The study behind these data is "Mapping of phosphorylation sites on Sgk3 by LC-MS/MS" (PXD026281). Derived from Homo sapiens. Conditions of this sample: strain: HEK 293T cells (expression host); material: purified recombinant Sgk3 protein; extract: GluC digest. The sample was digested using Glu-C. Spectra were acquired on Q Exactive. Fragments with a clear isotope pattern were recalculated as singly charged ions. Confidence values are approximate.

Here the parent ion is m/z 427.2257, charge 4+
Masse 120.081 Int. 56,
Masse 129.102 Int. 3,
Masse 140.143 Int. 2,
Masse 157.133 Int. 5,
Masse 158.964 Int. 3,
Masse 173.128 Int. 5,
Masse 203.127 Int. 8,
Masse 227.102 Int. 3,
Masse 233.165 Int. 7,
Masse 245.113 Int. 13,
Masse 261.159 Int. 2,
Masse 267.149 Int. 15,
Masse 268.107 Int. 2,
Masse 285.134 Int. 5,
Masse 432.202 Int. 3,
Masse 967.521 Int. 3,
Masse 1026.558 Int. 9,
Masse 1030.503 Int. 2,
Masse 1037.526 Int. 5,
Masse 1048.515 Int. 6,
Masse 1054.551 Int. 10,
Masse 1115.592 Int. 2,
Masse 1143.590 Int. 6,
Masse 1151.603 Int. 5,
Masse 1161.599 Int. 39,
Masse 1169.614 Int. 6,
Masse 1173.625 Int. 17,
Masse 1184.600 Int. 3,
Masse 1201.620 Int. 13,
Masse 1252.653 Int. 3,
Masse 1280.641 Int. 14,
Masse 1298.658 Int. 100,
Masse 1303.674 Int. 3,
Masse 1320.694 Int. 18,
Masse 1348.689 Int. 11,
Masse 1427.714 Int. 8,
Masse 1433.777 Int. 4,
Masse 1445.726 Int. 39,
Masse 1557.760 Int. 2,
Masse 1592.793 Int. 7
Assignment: LFFHLQRERSFPE
Estimated probability: 99%
Alternatives: none
Modifications: none; Chemical formula: C80H116N22O20; Theoretical neutral mass: 1704.8736 Da; Precursor error: +0.0 ppm; Protein: Serine/threonine-protein kinase Sgk3 (SGK3, Q96BR1); Position in protein: 248-260; Species: Homo sapiens; Observed mass: 1704.874 Da
Annotated peaks: 245.113 = y2+, 1048.515 = y8+, 1161.599 = y9+, 1298.658 = y10+, 1445.726 = y11+, 1592.793 = y12+, 261.159 = b2+, 227.102 = y2-H2O+, 1030.503 = y8-H2O+, 1143.590 = y9-H2O+, 1280.641 = y10-H2O+, 1427.714 = y11-H2O+, 1054.551 = b8-NH3+, 233.165 = a2+, 285.134 = internal FH, 432.202 = internal FFH, 120.081 = immonium F